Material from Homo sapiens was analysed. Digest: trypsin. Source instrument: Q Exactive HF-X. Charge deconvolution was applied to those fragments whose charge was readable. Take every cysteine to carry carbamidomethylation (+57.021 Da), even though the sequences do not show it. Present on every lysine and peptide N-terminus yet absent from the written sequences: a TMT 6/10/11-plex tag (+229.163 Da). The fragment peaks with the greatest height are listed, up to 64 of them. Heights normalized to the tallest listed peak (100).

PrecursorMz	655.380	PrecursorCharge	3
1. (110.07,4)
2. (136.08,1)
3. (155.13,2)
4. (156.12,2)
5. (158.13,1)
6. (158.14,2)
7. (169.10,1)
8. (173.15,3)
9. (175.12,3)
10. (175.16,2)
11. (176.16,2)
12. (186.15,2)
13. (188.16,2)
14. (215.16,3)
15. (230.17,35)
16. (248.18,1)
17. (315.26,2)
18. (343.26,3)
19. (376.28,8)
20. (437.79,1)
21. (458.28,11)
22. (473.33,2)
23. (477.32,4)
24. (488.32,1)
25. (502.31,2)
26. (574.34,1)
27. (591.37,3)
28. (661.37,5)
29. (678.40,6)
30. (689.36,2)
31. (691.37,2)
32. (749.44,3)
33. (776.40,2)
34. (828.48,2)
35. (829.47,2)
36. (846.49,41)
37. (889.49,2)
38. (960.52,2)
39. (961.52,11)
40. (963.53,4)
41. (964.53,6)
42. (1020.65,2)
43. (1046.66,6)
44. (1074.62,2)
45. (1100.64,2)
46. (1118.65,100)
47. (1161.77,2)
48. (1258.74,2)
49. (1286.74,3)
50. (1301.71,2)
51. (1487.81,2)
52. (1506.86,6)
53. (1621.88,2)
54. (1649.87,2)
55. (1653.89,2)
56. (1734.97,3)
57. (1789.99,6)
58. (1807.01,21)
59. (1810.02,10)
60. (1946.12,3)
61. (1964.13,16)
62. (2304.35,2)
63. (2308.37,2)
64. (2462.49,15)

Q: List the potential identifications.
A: LDSKTDPASNTK - 99%

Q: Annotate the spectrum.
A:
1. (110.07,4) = ?
2. (136.08,1) = ?
3. (155.13,2) = ?
4. (156.12,2) = ?
5. (158.13,1) = ?
6. (158.14,2) = ?
7. (169.10,1) = int PA
8. (173.15,3) = ?
9. (175.12,3) = ?
10. (175.16,2) = ?
11. (176.16,2) = ?
12. (186.15,2) = ?
13. (188.16,2) = ?
14. (215.16,3) = ?
15. (230.17,35) = tag ion
16. (248.18,1) = ?
17. (315.26,2) = a1
18. (343.26,3) = b1
19. (376.28,8) = y1
20. (437.79,1) = ?
21. (458.28,11) = b2
22. (473.33,2) = ?
23. (477.32,4) = y2
24. (488.32,1) = ?
25. (502.31,2) = b5++
26. (574.34,1) = y3-NH3
27. (591.37,3) = y3
28. (661.37,5) = y4-NH3
29. (678.40,6) = y4
30. (689.36,2) = ?
31. (691.37,2) = ?
32. (749.44,3) = y5
33. (776.40,2) = ?
34. (828.48,2) = y6-H2O
35. (829.47,2) = y6-NH3
36. (846.49,41) = y6
37. (889.49,2) = ?
38. (960.52,2) = ?
39. (961.52,11) = y7
40. (963.53,4) = ?
41. (964.53,6) = ?
42. (1020.65,2) = ?
43. (1046.66,6) = ?
44. (1074.62,2) = ?
45. (1100.64,2) = b6-H2O
46. (1118.65,100) = b6
47. (1161.77,2) = ?
48. (1258.74,2) = a8
49. (1286.74,3) = b8
50. (1301.71,2) = ?
51. (1487.81,2) = b10
52. (1506.86,6) = y10
53. (1621.88,2) = y11
54. (1649.87,2) = ?
55. (1653.89,2) = ?
56. (1734.97,3) = ?
57. (1789.99,6) = ?
58. (1807.01,21) = ?
59. (1810.02,10) = ?
60. (1946.12,3) = ?
61. (1964.13,16) = precursor
62. (2304.35,2) = ?
63. (2308.37,2) = ?
64. (2462.49,15) = ?

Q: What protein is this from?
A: Nuclear receptor coactivator 2 (NCOA2, Q15596), residues 769 to 780.

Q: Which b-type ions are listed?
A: b1, b2, b5, b6, b8 and b10.